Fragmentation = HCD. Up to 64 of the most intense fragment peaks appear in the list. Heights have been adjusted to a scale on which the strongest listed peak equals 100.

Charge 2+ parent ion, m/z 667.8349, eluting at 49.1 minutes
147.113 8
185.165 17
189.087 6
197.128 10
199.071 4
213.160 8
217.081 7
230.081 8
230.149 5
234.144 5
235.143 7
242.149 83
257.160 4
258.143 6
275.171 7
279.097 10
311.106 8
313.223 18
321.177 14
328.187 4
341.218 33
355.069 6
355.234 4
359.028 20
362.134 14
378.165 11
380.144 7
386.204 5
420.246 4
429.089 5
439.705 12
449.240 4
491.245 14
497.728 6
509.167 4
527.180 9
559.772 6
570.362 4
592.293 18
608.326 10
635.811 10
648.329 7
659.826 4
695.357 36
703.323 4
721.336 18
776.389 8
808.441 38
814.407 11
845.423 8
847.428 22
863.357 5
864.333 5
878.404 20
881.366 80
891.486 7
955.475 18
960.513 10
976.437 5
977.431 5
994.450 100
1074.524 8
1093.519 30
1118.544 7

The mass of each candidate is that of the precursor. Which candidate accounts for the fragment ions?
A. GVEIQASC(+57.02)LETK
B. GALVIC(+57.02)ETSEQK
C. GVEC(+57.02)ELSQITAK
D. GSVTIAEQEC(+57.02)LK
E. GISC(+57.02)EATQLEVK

Which one? B, GALVIC(+57.02)ETSEQK. b and y ion matches: 1 for A, 11 for B, 1 for C, 1 for D and 2 for E.

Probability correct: 0.99
Fragment ions: y1 147.11, y2 275.17, y4 491.25, y5 592.29, y6 721.34, y7 881.37, y8 994.45, y8++ 497.73, y9 1093.52, b3 242.15, b4 341.22, y2-H2O 257.16, y2-NH3 258.14, y3-H2O 386.20, y6-H2O 703.32, y7-H2O 863.36, y7-NH3 864.33, y8-H2O 976.44, y8-NH3 977.43, a4 313.22, int. LV-CO 185.17, int. TS 189.09, int. SE-H2O 199.07, int. LV 213.16, int. SE 217.08